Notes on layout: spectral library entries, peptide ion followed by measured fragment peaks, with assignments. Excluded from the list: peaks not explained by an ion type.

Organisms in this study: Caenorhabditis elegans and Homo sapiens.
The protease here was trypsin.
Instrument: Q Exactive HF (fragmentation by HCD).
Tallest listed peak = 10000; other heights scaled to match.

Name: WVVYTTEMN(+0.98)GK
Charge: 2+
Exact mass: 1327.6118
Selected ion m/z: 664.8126
129.1020;2554 "y1-H2O"
130.0861;1002 "y1-NH3"
136.0755;1379 "immonium Y"
147.1126;1746 "y1"
159.0913;3293 "immonium W"
204.1338;2197 "y2"
258.1598;10000 "a2"
286.1541;4968 "b2"
319.1604;2456 "y3"
450.2006;1726 "y4"
579.2397;613 "y5"
680.2883;671 "y6"
781.3369;1185 "y7"
944.4012;1422 "y8"
1043.4657;1588 "y9"
Match confidence: 0.99